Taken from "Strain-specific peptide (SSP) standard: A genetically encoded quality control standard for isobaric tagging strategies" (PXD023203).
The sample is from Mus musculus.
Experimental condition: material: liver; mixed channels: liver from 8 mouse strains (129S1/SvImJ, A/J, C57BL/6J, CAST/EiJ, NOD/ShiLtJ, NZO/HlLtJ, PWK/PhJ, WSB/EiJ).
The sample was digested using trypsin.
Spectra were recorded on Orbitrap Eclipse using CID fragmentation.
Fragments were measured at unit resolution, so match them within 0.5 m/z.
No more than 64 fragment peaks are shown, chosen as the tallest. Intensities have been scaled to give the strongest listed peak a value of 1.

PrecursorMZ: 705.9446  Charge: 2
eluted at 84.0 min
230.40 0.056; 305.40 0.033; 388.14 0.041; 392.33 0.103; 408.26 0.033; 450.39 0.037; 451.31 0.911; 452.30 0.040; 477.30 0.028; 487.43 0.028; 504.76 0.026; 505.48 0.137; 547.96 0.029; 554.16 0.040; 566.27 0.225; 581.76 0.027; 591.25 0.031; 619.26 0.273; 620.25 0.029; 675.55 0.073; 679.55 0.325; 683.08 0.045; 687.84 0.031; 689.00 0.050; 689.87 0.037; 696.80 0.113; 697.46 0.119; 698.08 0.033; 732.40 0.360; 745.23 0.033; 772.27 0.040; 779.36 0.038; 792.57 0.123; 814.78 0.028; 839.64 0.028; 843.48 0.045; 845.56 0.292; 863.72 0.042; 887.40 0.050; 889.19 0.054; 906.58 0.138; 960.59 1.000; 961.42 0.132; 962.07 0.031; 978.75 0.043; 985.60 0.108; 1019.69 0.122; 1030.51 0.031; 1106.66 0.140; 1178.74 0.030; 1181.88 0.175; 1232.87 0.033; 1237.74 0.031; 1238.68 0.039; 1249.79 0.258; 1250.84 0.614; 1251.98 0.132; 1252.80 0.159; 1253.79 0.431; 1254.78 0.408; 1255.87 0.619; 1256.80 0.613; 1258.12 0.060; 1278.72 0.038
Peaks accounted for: {"960.59": "b6", "451.31": "y1", "732.40": "b4", "679.55": "y3", "845.56": "b5", "619.26": "b3", "566.27": "y2", "906.58": "y5", "505.48": "b2", "961.42": "b6 iso1", "792.57": "y4", "1019.69": "y6", "696.80": "parent-H2O^2+", "392.33": "b1", "452.30": "y1 iso1", "620.25": "b3 iso1", "487.43": "b2-H2O", "477.30": "a2"}
Assignment: (tmtpro)-SLNILDK(tmtpro) (fairly confident)
Modifications: a TMTpro tag on the N-terminus and a TMTpro tag on K7; Cleavages seen: 6 of 6; Neutral mass: 1409.875 Da; Order not shown by the fragments: none